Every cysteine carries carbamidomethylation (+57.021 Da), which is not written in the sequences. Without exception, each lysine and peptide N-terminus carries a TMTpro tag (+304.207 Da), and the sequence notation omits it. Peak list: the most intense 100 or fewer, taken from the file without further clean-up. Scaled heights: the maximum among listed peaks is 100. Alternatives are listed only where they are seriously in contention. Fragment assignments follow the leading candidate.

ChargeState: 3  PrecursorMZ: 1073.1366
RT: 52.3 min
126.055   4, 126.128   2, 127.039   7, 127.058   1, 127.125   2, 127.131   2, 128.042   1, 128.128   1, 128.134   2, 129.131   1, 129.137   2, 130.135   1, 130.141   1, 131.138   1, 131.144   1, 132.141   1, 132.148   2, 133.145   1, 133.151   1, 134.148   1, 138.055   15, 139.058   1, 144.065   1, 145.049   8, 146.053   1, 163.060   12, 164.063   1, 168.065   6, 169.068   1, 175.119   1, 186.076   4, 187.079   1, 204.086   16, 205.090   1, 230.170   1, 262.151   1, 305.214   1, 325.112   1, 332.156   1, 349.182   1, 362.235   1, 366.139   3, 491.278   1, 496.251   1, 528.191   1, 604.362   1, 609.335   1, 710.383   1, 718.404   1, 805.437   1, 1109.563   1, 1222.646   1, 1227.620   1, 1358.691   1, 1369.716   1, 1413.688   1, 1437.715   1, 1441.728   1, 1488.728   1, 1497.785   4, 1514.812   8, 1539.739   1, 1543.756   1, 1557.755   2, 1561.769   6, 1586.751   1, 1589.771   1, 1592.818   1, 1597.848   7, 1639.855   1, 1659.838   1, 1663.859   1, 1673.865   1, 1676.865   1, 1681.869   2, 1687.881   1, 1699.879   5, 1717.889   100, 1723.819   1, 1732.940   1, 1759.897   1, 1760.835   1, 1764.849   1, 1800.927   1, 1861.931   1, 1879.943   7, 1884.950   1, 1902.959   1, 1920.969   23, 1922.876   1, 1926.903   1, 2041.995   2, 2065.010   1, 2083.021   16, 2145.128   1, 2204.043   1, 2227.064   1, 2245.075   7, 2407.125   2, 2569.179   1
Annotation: -
Potential peptides: none found
Observed mass: 3216.388 Da

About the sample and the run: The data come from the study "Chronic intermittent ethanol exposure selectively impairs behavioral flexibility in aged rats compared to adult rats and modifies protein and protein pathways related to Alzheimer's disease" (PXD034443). Organism: Rattus norvegicus. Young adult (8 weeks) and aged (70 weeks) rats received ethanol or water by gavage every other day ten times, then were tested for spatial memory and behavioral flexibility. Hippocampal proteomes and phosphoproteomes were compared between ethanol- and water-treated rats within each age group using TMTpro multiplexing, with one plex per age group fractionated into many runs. Sample details: material: hippocampus; time: young adult (8 weeks old at start); tmt mix: ethanol gavage and water gavage rats; fraction: 23. Digestion: trypsin. Acquisition was done on Q Exactive HF.